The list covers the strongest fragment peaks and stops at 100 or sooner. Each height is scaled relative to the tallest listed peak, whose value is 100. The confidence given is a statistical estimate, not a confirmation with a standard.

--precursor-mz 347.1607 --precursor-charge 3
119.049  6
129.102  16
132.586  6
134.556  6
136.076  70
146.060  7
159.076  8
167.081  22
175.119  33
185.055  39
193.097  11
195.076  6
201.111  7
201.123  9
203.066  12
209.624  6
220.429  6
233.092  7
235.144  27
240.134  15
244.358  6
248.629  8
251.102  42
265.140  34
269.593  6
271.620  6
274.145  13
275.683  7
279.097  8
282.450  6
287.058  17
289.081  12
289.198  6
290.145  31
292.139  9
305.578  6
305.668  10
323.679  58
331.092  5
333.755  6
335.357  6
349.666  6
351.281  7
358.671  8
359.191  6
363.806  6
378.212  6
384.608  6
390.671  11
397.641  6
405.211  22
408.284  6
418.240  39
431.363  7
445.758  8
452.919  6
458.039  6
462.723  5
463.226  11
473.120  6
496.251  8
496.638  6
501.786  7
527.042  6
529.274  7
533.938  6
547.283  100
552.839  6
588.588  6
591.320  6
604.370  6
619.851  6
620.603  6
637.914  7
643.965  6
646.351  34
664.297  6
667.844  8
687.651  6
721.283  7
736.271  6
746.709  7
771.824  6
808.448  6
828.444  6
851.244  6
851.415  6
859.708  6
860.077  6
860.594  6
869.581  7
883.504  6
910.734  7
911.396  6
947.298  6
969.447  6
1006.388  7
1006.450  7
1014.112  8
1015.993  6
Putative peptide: DDYVEKDR (secure, 99%)
Error: -1.5 ppm
Matched intensity: 45%
Bonds covered: 7 of 7
Precursor neutral mass: 1038.460 Da
Ion assignments:
175.119: y1
290.145: y2
418.240: y3
209.624: y3^2
547.283: y4
274.145: y4^2
646.351: y5
323.679: y5^2
405.211: y6^2
462.723: y7^2
201.111: y3-17^2
529.274: y4-18
265.140: y4-18^2
203.066: a2
251.102: int DY-28
279.097: int DY
136.076: imm Y

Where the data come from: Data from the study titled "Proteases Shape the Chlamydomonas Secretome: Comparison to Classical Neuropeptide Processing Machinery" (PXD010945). The sample originates from Chlamydomonas reinhardtii. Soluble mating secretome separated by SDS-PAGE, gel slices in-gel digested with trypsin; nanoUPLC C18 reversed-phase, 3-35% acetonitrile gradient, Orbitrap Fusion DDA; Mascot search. Conditions of this sample: material: soluble secretome of mating gametes; extract: SDS-PAGE gel slice, tryptic digest. Digestion protease: trypsin. Spectra were acquired on Orbitrap Fusion.